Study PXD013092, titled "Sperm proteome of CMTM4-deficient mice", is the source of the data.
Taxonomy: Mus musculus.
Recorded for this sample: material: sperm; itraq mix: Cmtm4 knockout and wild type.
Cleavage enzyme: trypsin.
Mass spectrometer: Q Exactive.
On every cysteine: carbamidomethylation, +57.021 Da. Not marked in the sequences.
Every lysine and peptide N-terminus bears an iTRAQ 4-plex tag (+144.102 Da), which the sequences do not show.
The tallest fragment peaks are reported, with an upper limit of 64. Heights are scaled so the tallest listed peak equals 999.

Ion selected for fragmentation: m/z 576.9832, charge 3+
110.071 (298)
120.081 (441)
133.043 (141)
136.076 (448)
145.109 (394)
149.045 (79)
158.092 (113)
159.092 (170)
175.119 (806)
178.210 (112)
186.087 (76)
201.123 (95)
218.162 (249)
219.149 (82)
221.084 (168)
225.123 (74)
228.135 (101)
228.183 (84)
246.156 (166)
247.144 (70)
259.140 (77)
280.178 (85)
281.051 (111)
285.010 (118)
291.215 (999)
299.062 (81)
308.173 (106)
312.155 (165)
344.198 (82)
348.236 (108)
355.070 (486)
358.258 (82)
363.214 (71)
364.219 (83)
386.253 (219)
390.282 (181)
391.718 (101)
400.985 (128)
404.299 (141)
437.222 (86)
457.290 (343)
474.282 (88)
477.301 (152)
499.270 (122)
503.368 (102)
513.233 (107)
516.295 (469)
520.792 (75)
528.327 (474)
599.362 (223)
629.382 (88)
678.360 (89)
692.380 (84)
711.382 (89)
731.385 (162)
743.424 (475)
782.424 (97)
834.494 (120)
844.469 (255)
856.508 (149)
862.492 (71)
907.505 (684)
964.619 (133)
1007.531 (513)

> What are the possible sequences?
AAVAAANCINIPLMR - confident

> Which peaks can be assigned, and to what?
| m/z | ion |
|---|---|
| 133.04 | imm(C(cam)) |
| 145.11 | tag ion |
| 158.09 | y1-NH3+ |
| 175.12 | y1+ |
| 358.26 | a3+ |
| 386.25 | b3+ |
| 457.29 | b4+ |
| 499.27 | y4-NH3+ |
| 516.30 | y4+ |
| 528.33 | b5+ |
| 599.36 | b6+ |
| 629.38 | y5+ |
| 743.42 | y6+ |
| 856.51 | y7+ |

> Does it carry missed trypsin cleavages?
It has none.

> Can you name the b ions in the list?
b3, b4, b5 and b6.

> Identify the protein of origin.
Sideroflexin-1 (Sfxn1, Q99JR1), residues 183 to 197 (other genes whose proteins hold it: 1).

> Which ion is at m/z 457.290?
The peak at m/z 457.290 is b4+: the first 4 residues (AAVA), charge 1+.